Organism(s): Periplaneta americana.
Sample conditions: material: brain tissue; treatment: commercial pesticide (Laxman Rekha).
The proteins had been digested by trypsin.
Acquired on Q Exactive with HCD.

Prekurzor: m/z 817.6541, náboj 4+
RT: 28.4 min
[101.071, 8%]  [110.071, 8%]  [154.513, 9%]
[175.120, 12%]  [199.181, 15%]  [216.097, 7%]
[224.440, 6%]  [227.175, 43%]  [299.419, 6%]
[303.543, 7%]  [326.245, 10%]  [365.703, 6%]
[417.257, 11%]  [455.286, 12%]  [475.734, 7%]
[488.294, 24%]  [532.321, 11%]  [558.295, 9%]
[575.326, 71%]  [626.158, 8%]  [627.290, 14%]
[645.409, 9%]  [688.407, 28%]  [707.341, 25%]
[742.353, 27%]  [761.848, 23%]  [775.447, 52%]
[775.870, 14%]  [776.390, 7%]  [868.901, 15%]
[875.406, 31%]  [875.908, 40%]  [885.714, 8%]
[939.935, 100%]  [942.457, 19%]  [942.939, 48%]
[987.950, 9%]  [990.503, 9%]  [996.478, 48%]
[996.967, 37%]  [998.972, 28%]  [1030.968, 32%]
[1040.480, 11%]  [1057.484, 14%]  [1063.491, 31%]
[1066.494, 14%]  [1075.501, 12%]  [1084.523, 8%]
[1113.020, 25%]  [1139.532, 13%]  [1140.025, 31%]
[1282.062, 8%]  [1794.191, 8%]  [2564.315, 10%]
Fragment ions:
* 101.07 = Imm-Q
* 110.07 = Imm-H
* 175.12 = y1
* 216.10 = int. NT
* 417.26 = y3
* 488.29 = y4
* 558.30 = y5-NH3
* 575.33 = y5
* 688.41 = y6
* 742.35 = b6
* 761.85 = b13++
* 775.45 = y7
* 875.41 = b15++
* 875.91 = b15++ M+1
* 939.94 = b16++
* 942.46 = b8
* 987.95 = b17-NH3++
* 996.48 = b17++
* 1030.97 = b18-H2O++
* 1040.48 = b9-NH3
* 1057.48 = b9
* 1066.49 = b19-H2O++
* 1075.50 = b19++
* 1139.53 = b20++
* 1140.03 = b20++ M+1
* 1282.06 = b23-NH3++
Rank 1: RQAEQELSDAHEQLNELSAQNTSISAAK(+43.01)R, fairly confident, 90%
Elemental formula: C132H219N45O52
Calculated monoisotopic mass: 3266.5876 Da
Matched intensity: 60%
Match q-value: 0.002
Source protein: Myosin heavy chain, muscle (ANN_16030, A0ABQ8SHU0)
Protein positions: 2384-2412
Species: Periplaneta americana
Precursor neutral mass: 3266.587 Da
Residues the ladder does not order: R1-E6, L7-S8, A10-Q13, L14-N15, S18-A19, N21-T22, A27-K28